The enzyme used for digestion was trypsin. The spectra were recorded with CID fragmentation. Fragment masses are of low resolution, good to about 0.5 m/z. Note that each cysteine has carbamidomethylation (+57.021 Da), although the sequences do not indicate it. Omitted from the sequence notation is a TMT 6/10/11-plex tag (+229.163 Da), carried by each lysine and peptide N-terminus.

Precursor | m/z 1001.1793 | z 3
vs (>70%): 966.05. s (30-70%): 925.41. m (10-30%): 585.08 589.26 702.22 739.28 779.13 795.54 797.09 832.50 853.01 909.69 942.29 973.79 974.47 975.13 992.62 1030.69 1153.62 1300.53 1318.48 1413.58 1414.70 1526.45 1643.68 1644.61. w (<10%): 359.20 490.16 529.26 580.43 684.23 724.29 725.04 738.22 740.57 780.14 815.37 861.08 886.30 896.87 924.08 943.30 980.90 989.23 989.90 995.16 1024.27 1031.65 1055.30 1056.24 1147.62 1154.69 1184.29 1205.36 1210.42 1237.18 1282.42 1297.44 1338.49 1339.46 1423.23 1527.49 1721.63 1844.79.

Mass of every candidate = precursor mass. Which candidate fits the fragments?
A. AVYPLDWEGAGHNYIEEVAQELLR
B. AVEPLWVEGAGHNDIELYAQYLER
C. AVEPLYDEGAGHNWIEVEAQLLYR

B, sequence AVEPLWVEGAGHNDIELYAQYLER. The counts of b and y ions that match are 2 for A, 27 for B and 6 for C.

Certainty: 0.99
Fragment matches:
- 529.26: b3
- 738.22: b12^2+
- 739.28: b5
- 779.13: y6
- 780.14: y6 13C
- 795.54: b13^2+
- 832.50: y13^2+
- 853.01: b14^2+
- 861.08: y14^2+
- 896.87: y15^2+
- 909.69: b15^2+
- 925.41: b6
- 942.29: y7
- 943.30: y7 13C
- 973.79: b16^2+
- 989.90: y17^2+
- 995.16: precursor-H2O^3+
- 1024.27: b7
- 1030.69: b17^2+
- 1055.30: y8
- 1147.62: b19^2+
- 1153.62: b8
- 1154.69: b8 13C
- 1184.29: y9
- 1210.42: b9
- 1237.18: y21^2+
- 1297.44: y10
- 1338.49: b11
- 1414.70: b23^2+
- 1526.45: y12
- 1527.49: y12 13C